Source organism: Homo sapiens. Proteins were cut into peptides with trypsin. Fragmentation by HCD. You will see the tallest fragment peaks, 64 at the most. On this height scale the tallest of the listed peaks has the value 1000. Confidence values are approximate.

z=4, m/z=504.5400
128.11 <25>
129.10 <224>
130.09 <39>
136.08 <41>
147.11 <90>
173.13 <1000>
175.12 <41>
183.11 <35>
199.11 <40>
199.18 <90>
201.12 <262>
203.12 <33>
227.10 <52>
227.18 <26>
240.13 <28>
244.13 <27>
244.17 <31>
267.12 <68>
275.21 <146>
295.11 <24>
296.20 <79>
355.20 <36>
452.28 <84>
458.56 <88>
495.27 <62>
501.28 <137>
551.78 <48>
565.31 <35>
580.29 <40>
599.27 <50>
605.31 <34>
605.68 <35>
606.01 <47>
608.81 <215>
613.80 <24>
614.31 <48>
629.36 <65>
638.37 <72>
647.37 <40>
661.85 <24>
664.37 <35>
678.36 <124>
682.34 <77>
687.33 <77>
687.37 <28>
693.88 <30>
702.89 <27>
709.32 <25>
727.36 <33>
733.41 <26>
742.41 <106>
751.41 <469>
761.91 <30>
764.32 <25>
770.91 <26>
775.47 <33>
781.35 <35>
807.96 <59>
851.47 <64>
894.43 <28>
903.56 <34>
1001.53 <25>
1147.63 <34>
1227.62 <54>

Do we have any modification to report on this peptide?
None to report.

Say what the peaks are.
- 129.10: y1-H2O
- 130.09: y1-NH3
- 147.11: y1
- 173.13: a2
- 183.11: b2-H2O
- 199.11: internal PE-CO
- 199.18: internal LL-CO
- 201.12: b2
- 227.10: internal PE
- 227.18: internal LL
- 244.13: internal DK
- 275.21: y2
- 296.20: b3-H2O
- 355.20: internal PEK
- 452.28: y7(2+)
- 501.28: y12(3+)
- 565.31: y9-H2O(2+)
- 599.27: internal PEKED
- 605.68: y15(3+)
- 606.01: y15(3+) isotope
- 629.36: y5-H2O
- 638.37: y10(2+)
- 647.37: y5
- 693.88: y11-H2O(2+)
- 702.89: y11(2+)
- 727.36: internal PEKEDK
- 742.41: y12-H2O(2+)
- 751.41: y12(2+)
- 775.47: y6
- 807.96: y13(2+)
- 851.47: y14(2+)
- 903.56: y7
- 1147.63: y9

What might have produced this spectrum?
SLLSLPEKEDKKEKDKK
Confidence in the match: 0.99

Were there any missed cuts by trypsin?
5; cleavage was missed after K8, K11, K12, K14 and K16.

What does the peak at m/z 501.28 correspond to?
Assignment for m/z 501.28: y12(3+), i.e. the last 12 residues (PEKEDKKEKDKK), charge 3+.

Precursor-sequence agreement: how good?
Compared with the calculated m/z (504.5400), the error amounts to -0.1 ppm.

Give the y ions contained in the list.
y1, y2, y5, y6, y7, y9, y10, y11, y12, y13, y14 and y15.